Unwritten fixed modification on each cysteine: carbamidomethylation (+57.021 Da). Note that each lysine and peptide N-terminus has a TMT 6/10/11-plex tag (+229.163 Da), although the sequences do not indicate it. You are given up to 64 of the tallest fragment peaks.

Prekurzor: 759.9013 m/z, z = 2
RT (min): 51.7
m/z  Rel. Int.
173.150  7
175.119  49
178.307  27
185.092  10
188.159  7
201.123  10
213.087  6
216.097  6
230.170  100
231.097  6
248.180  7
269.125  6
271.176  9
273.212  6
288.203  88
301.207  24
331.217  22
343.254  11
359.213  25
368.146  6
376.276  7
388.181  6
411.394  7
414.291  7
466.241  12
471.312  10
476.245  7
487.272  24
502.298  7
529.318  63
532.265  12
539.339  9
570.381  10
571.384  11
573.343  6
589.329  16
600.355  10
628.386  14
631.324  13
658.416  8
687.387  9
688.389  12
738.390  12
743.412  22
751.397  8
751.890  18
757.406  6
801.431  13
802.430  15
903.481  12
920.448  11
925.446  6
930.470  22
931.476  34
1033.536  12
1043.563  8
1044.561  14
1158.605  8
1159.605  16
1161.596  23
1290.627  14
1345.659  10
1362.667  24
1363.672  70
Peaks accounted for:
175.12	y1+
476.25	y4+
589.33	y5+
359.21	b1+
487.27	b2+
600.36	b3+
687.39	b4+
801.43	b5+
930.47	b6+
1043.56	b7+
388.18	y3-NH3+
331.22	a1+
230.17	tag ion
Peptide call: EQLSNELATER
Match confidence: high
PTMs: only the fixed ones; Molecular formula: C60[13C]4H108N17[15N]O24; Monoisotopic mass: 1517.7888 Da; Intensity explained: 29%; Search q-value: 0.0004; Taxon: Mus musculus; Neutral mass: 1517.788 Da; Residues whose order the peaks leave open: A8-E10

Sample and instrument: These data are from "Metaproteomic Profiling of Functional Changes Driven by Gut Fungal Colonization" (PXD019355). The material is from Mus musculus. Recorded for this sample: material: jejunal tissue. Proteolysis was carried out with trypsin. Fragmentation was carried out by HCD, with Orbitrap Fusion Lumos as the instrument.